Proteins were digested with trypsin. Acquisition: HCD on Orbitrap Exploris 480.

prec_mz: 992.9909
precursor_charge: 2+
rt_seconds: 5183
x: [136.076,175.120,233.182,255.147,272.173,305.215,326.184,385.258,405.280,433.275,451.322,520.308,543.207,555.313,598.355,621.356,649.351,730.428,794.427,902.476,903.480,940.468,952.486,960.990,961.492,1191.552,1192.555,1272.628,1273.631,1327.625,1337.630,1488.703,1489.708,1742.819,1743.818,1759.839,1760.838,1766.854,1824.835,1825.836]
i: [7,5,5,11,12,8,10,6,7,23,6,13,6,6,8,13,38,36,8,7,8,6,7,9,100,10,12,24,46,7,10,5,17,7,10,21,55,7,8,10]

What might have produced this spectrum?
[TMTpro]-QSEPGSEGDYM[Oxidation]VLPR
Match confidence: secure

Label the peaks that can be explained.
y1 (175.120); y2 (272.173); y3 (385.258); y6 (794.427); b1 (433.275); b2 (520.308); b3 (649.351); b9 (1191.552); y2-17 (255.147); y6-64 (730.428); y8-64 (902.476); y12-64 (1272.628); y14-64 (1488.703); a1 (405.280); a3 (621.356); precursor-64^2 (960.990); int. PGSEGD (543.207); imm Y (136.076); intact tag (305.215); y8-64 isotope (903.480); b9 isotope (1192.555)